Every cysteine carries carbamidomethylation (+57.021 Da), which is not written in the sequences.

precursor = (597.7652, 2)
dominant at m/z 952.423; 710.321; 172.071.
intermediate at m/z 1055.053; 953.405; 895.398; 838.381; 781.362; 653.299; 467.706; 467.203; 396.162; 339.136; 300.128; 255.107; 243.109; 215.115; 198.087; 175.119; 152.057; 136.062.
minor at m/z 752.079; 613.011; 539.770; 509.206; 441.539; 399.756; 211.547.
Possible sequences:
1) GGGAGGGAGGGGGYSR (very high)
Elemental formula: C46H71N19O19; Matched intensity: 72%; Cleavages seen: 8 of 15; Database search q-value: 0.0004; From protein: Single-stranded DNA-binding protein (ssb1, Q1LRM5); Neutral mass: 1193.516 Da; Residues whose order the peaks leave open: G10-S15
Interpreted peaks:
ion	m/z
y8	710.321
y12	952.423
b3	172.071
a4	215.115
y11	895.398
y9	781.362
y10	838.381
y1	175.119
b4	243.109
y12-H2O 2+	467.706
y7	653.299
b8-H2O	467.203
b5	300.128
b6-H2O	339.136
b7-H2O	396.162

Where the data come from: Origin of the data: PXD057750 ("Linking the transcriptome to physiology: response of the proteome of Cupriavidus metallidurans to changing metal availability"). The sample material stems from Cupriavidus metallidurans CH34. The peptides result from digestion with trypsin. Fragment spectra were generated by HCD and measured on Orbitrap Exploris 480.